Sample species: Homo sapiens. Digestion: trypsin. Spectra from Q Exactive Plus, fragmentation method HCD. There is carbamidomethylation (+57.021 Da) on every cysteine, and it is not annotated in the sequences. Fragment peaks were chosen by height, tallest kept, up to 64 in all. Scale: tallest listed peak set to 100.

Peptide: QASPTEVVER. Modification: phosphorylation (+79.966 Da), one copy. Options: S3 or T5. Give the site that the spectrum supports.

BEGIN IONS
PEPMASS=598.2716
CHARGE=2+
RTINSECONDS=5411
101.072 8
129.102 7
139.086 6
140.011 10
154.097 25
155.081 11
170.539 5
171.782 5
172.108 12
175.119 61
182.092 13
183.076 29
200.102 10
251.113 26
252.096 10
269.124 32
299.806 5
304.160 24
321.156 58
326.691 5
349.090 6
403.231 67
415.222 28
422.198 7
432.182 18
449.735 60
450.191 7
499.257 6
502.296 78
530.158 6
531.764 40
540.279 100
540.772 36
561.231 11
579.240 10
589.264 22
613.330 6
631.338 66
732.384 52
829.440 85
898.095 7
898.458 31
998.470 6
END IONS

On the basis of y7++ at 415.222, y6 at 732.384 and y7 at 829.440, the site that fits is S3, not T5. The answer is S3, corresponding to QAS[+79.9663]PTEVVER.

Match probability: 99%
Explained peaks:
mz,ion
175.119,y1
304.160,y2
403.231,y3
502.296,y4
631.338,y5
732.384,y6
829.440,y7
415.222,y7++
200.102,b2
613.330,y5-H2O
898.458,y8-H3PO4
449.735,y8-H3PO4++
182.092,b2-H2O
183.076,b2-NH3
269.124,b3-H3PO4
349.090,b3-H2O
101.072,a1
172.108,a2
589.264,precursor-H2O++